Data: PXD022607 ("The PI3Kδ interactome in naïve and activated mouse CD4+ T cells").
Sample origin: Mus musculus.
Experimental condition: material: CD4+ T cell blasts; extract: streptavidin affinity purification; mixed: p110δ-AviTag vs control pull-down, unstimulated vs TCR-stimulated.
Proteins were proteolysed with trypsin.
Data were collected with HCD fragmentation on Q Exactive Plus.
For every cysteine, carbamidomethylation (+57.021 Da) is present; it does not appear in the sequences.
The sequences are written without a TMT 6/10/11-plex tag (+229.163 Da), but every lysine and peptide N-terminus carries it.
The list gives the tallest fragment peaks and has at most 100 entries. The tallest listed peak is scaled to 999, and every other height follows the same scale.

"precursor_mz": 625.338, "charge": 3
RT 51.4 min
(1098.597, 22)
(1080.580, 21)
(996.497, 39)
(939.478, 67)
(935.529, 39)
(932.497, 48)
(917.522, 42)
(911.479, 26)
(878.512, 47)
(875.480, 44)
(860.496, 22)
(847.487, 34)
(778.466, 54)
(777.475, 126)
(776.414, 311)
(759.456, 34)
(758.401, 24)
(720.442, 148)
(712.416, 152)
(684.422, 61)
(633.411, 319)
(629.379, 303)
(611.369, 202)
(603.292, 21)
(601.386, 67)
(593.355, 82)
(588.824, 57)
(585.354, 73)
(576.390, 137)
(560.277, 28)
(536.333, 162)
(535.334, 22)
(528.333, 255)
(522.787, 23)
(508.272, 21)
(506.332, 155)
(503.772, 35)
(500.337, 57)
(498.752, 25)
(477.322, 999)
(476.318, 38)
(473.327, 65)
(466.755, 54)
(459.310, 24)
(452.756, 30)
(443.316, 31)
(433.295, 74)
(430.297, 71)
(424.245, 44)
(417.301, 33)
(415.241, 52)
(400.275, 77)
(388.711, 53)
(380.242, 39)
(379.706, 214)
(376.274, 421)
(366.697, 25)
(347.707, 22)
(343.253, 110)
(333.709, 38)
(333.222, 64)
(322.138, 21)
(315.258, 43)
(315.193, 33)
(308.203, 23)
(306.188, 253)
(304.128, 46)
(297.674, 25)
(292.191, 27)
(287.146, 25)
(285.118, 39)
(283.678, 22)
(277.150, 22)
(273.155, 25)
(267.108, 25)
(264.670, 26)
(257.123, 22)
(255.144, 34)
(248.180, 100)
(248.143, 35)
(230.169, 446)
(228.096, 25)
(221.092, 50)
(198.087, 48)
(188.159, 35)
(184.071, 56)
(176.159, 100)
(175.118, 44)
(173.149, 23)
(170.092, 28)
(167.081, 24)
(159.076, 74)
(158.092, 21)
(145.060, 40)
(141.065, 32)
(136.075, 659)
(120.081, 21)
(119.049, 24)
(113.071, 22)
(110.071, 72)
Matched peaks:
- 376.274: y1
- 477.322: y2
- 576.390: y3
- 633.411: y4
- 720.442: y5
- 878.512: y7
- 935.529: y8
- 1098.597: y9
- 343.253: b1
- 400.275: b2
- 528.333: b3
- 629.379: b4
- 776.414: b5
- 939.478: b6
- 996.497: b7
- 459.310: y2-H2O
- 308.203: y4-H2O^2+
- 759.456: y6-H2O
- 860.496: y7-H2O
- 917.522: y8-H2O
- 1080.580: y9-H2O
- 611.369: b4-H2O
- 712.416: b5-CH4SO
- 758.401: b5-H2O
- 875.480: b6-CH4SO
- 932.497: b7-CH4SO
- 315.258: a1
- 500.337: a3
- 601.386: a4
- 911.479: a6
- 141.065: internal GT-H2O
- 145.060: internal GS
- 159.076: internal GT
- 221.092: internal YG
- 304.128: internal YGT-H2O
- 322.138: internal YGT
- 136.075: imm(Y)
- 230.169: intact tag
ID: IGQTM[+15.9949]YGTGSGVTK 99%
PTMs: oxidation on M5
Cleavages seen: 12 of 13
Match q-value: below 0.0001
Protein match: Interferon-induced, double-stranded RNA-activated protein kinase (Eif2ak2, Q03963)
Organism: Mus musculus
Neutral mass: 1872.992 Da